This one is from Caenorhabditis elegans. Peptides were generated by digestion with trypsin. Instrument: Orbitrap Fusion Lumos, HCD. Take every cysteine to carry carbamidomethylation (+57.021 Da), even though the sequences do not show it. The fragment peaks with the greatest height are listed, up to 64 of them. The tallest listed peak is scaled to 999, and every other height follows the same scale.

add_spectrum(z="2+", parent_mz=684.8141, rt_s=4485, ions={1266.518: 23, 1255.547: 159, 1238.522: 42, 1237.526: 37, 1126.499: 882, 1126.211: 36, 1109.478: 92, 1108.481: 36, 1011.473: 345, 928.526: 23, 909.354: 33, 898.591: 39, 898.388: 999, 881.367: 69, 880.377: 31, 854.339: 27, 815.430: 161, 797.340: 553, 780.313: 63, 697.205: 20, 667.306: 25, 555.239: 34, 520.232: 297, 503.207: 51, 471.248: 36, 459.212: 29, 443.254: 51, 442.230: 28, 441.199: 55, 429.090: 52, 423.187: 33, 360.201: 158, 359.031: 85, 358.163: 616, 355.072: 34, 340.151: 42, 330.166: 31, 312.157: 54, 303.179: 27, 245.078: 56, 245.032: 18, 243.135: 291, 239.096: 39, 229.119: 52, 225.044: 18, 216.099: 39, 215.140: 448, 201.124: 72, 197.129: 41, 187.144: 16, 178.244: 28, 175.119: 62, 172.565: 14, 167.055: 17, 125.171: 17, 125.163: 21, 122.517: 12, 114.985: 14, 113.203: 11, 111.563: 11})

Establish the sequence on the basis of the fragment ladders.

A precursor at m/z 684.8141 with charge 2+ means a neutral mass of 1367.614 Da.

y series, read from the C-terminus, starting from water plus a proton (19.018):
y1 175.119: +156.101 = R
y2 303.179: +128.060 = Q
y3 360.201: +57.022 = G
y4 520.232: +160.031 = C(+57.02)
y6 797.340: +277.108 = a mass that would fit N + Y
y7 898.388: +101.048 = T
y8 1011.473: +113.085 = L/I
y9 1126.499: +115.026 = D
y10 1255.547: +129.048 = E
Mass difference, last y ion to MH+: 113.07 = L/I

For the b series, read from the N-terminus and start from a proton (1.007):
b2 243.135: +242.128 = a mass that would fit E + L/I, or K + N
b3 358.163: +115.028 = D
b4 471.248: +113.085 = L/I

Result: LEDLT<277.108>CGQR, incomplete where a mass is shown. L is written for L/I.

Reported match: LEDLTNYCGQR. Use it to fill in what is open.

NY accounts for the 277.108 gap (calc. 277.106).
Total: 1367.614 Da calculated, 1367.614 Da from the precursor.

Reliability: confident
Ions assigned: 175.119 is y1, 303.179 is y2, 360.201 is y3, 520.232 is y4, 797.340 is y6, 898.388 is y7, 1011.473 is y8, 1126.499 is y9, 1255.547 is y10, 243.135 is b2, 358.163 is b3, 471.248 is b4, 503.207 is y4-17, 780.313 is y6-17, 880.377 is y7-18, 881.367 is y7-17, 1108.481 is y9-18, 1109.478 is y9-17, 555.239 is y9-17(2+), 1237.526 is y10-18, 1238.522 is y10-17, 340.151 is b3-18, 215.140 is a2, 330.166 is a3, 443.254 is a4, 201.124 is DL-28 internal, 216.099 is TN internal, 229.119 is DL internal, 245.078 is ED internal, 459.212 is EDLT internal